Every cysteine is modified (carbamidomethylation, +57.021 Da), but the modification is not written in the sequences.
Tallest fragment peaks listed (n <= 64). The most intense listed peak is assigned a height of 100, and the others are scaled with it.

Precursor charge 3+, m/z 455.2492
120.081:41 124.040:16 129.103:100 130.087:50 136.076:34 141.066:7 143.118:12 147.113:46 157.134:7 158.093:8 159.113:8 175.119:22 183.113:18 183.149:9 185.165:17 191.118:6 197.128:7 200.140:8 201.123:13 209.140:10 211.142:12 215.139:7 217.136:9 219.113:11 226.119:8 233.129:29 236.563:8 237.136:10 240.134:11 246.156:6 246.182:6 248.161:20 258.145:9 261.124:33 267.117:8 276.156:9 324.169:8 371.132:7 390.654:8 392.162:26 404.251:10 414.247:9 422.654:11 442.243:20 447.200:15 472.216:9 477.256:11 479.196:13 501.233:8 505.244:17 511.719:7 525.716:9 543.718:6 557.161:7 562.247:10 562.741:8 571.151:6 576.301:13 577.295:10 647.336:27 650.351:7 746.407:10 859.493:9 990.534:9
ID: IPYMLVAGDKEK
Conf.: 0.99
Other possibilities: none in contention
Formula: C62H102N14O18S; Monoisotopic mass: 1362.7217 Da; Precursor mass error: +3.0 ppm; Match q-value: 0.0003
Peak identities:
- 129.103: y1-H2O
- 130.087: y1-NH3
- 147.113: y1
- 136.076: Y immonium
- 647.336: y6
- 392.162: internal PYM
- 505.244: b4
- 576.301: y5
- 211.142: b2
- 477.256: a4
- 577.295: y10²⁺
- 404.251: y3
- 746.407: y7
- 276.156: y2
- 859.493: y8
- 258.145: y2-H2O
- 990.534: y9
- 183.149: a2
- 324.169: y6²⁺

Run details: Sample conditions: organism: Clostridium kluyveri-dominated enrichment culture; material: cell pellet; medium: mineral medium. The proteins underwent trypsin digestion. The peptide ions were fragmented by HCD; the mass spectrometer was Q Exactive.